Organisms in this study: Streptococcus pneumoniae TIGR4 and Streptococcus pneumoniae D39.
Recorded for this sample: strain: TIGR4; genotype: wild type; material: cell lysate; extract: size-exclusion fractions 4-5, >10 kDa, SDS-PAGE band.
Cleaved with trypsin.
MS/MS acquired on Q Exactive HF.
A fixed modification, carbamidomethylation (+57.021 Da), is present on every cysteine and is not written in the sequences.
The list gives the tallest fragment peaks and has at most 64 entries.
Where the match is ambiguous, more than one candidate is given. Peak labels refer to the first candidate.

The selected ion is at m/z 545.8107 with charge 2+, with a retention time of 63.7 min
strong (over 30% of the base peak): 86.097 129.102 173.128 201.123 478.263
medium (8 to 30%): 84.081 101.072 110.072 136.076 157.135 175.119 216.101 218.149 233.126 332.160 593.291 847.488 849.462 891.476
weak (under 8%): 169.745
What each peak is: 218.149 is y2 +AK, 478.263 is y4 +PY, 593.291 is y5 +D, 201.123 is b2 +TV, 129.102 is y1-H2O, 173.128 is a2, 332.160 is internal-PYA, 84.081 is imm K-NH3, 86.097 is imm L/I, 136.076 is imm Y
Sequences that fit:
1. TVLALDPYAK (prob. 90%)
Share of listed intensity explained: 79% | Cleavages seen: 4 of 9 | Source protein: Pullulanase A (spuA, A0A0H2ZL64) | Residues: 516-525 | Stretches of unproven order: T1-V2, L3-L5, P7-Y8, A9-K10